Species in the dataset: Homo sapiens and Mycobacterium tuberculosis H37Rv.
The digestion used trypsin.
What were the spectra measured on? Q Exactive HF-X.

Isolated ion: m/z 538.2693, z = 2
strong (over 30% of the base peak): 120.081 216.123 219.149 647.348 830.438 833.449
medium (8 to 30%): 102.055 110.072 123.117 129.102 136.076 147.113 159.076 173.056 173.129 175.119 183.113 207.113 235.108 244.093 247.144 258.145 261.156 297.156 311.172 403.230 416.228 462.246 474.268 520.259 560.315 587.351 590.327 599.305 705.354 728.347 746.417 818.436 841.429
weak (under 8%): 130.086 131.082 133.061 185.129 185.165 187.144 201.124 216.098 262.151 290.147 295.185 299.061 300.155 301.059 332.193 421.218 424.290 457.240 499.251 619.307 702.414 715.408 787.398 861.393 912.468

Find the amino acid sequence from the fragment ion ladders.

Precursor: m/z 538.2693; charge: 2+; neutral mass: 1074.524 Da.

In the y series, reading runs from the C-terminus and begins at water plus a proton (19.018):
y1 175.119: +156.101 = R
y3 462.246: +287.127 = a gap consistent with M + R, or T + W
y4 599.305: +137.059 = H
y5 728.347: +129.042 = E
y6 841.429: +113.082 = L/I
y7 912.468: +71.039 = A
The last y ion falls 163.06 short of MH+, which corresponds to Y

What the steps support is YALEH[287.127 Da]R; they leave the rest open. L stands for leucine or isoleucine, which have the same mass.

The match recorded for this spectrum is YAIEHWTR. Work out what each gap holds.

WT accounts for the 287.127 gap (calc. 287.127).
The peptide's calculated mass is 1074.525 Da.

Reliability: 99%
Peak identities: 175.12 = y1, 462.25 = y3, 599.31 = y4, 300.16 = y4^2+, 728.35 = y5, 841.43 = y6, 421.22 = y6^2+, 912.47 = y7, 235.11 = b2, 207.11 = a2, 102.06 = imm(E), 110.07 = imm(H), 136.08 = imm(Y)
Another precursor seems to contribute: FVDQIAAANK/2 at m/z 538.79, with 147.11 = y1, 247.14 = b2, 261.16 = y2, 332.19 = y3, 403.23 = y4, 474.27 = y5, 587.35 = y6, 715.41 = y7, 830.44 = y8